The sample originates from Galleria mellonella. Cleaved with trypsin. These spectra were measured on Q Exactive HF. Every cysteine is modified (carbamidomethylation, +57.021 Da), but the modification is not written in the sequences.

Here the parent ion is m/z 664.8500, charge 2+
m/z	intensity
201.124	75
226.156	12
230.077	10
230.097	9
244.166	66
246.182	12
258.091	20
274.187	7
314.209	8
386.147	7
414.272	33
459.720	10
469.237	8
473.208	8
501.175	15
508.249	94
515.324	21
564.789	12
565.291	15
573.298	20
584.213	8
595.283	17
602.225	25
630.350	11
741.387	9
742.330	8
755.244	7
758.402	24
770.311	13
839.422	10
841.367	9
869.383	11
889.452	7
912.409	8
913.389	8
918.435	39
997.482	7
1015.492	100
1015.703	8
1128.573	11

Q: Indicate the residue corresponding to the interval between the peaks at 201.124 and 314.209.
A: Here the gap is 113.085, a match for leucine or isoleucine (L/I) with its residue mass of 113.084.

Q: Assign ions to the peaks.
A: {"246.182": "y2", "414.272": "y4", "515.324": "y5", "630.350": "y6", "758.402": "y7", "918.435": "y8", "459.720": "y8^2", "1015.492": "y9", "508.249": "y9^2", "1128.573": "y10", "564.789": "y10^2", "201.124": "b2", "314.209": "b3", "741.387": "y7-17", "997.482": "y9-18", "230.097": "internal PC-28", "258.091": "internal PC", "386.147": "internal PCQ", "501.175": "internal PCQD", "602.225": "internal PCQDT", "565.291": "y10^2 13C"}

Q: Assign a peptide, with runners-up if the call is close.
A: SILPCQDTPAVK
How sure: very high